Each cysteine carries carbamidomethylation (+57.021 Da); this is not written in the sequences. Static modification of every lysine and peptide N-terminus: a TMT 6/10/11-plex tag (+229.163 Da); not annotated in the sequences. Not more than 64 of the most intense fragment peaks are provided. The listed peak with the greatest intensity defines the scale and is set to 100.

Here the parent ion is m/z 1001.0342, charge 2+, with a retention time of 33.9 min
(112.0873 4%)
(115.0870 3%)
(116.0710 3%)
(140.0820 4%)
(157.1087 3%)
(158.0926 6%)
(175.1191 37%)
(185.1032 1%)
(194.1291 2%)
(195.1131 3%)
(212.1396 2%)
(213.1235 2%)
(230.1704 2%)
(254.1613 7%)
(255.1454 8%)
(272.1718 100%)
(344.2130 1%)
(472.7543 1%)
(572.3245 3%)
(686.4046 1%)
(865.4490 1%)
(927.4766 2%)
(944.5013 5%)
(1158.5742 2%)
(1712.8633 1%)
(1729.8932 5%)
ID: NIDRTDLQTITNDPR (confidence 90%)
Modifications: only the fixed ones | Formula: C80[13C]4H142N25[15N]O30 | Calculated mass: 2000.0490 Da | Mass error: +2.4 ppm | Explained intensity: 89% | Bond coverage: 5 of 14 | Source protein: Collagen alpha-3(VI) chain (Col6a3, E9PWQ3) | Location: 1574-1588 | Species: Mus musculus | Measured neutral mass: 2000.054 Da | Residues the ladder does not order: I2-D3, R4-D6, L7-D13
Peaks accounted for:
y1 +R: 175.12
y2 +P: 272.17
b1 +N: 344.21
b3 +ID: 572.32
b6 +RTD: 944.50
b13: 1729.89
b13^2+: 865.45
y1-18: 157.11
y1-17: 158.09
y2-18: 254.16
y2-17: 255.15
b6-17: 927.48
b13-17: 1712.86
Imm-R-17: 112.09
cleaved tag: 230.17

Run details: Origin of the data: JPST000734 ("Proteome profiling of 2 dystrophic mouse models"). The sample comes from Mus musculus. Recorded for this sample: strain: C57BL/6 background; material: tibialis anterior muscle; health: mixed: healthy and Duchenne muscular dystrophy models; time: 80 weeks of age; multiplexed genotypes: wild type, mdx, mdx52 (3 mice each); fraction: IEF fraction 34. The digest was prepared with trypsin. Instrument: Q Exactive, HCD.